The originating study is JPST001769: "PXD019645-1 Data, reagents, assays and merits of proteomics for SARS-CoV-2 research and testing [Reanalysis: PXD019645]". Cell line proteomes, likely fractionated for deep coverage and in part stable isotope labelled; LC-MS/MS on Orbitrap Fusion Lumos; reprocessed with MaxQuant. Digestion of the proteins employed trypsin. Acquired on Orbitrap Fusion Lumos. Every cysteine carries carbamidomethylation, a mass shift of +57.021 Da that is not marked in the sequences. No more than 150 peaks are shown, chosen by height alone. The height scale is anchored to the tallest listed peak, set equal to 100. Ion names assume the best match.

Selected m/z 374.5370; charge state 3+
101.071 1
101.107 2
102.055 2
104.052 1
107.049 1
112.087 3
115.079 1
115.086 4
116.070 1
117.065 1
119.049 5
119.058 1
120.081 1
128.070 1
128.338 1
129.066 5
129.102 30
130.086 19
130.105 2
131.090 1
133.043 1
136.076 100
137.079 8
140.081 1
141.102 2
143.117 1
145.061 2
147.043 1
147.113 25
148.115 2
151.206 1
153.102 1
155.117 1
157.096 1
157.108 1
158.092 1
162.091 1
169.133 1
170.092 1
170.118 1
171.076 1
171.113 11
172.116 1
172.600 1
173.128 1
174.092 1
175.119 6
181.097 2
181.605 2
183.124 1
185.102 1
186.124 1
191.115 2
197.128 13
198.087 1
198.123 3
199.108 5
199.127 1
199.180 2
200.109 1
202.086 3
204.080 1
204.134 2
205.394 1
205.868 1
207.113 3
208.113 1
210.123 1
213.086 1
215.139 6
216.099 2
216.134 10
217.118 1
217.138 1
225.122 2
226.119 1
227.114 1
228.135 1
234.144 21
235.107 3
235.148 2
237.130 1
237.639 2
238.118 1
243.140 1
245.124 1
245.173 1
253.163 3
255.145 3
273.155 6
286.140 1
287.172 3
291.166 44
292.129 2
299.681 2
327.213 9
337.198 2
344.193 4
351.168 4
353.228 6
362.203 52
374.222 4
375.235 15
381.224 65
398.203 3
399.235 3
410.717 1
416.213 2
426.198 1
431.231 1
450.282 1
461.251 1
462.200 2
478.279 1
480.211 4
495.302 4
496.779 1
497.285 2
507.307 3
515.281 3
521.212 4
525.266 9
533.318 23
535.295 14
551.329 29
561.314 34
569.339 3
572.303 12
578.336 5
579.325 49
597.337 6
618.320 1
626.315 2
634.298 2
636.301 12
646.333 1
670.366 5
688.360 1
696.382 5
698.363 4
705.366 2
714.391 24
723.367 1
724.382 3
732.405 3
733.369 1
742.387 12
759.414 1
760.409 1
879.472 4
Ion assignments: 136.076 imm. Y | 381.224 b3-H2O | 362.203 y4 | 579.325 b5-H2O | 291.166 y3 | 129.102 y1-H2O | 147.113 y1 | 234.144 y2 | 130.086 y1-NH3 | 742.387 b6-H2O | 171.113 internal-PT-CO | 216.134 y2-H2O | 525.266 y5 | 137.079 imm. Y isotope | 273.155 y3-H2O | 597.337 b5 | 215.139 a2 | 199.108 internal-PT | 129.066 internal-AG | 344.193 y4-H2O | 879.472 y8 | 569.339 a5 | 399.235 b3 | 235.107 internal-YA | 207.113 internal-YA-CO | 112.087 imm. R-NH3 | 145.061 internal-GS | 235.148 y2 isotope | 102.055 a1 | 626.315 y6 | 216.099 internal-AGS | 225.122 b2-H2O | 292.129 internal-YAG | 181.097 internal-PT-H2O | 497.285 y9++ isotope | 148.115 y1 isotope | 181.605 y4++ | 101.107 imm. K | 130.105 y1-H2O isotope | 191.115 b3-H2O++ | 496.779 y9++ | 478.279 b4-H2O | 117.065 internal-GS-CO | 131.090 y1-NH3 isotope | 217.118 y2-NH3 | 217.138 y2-H2O isotope | 723.367 y7 | 101.071 internal-AG-CO | 431.231 y8-H2O++ | 208.113 internal-YA-CO isotope | 172.116 internal-PT-CO isotope | 200.109 internal-PT isotope | 172.600 y4-H2O++ | 198.087 internal-AGS-H2O
Leading candidate: EIRPTYAGSK
Probability correct: 99%
Error: +1.3 ppm
Share of listed intensity explained: 62%
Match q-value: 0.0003
Precursor neutral mass: 1120.589 Da
Stretches of unproven order: none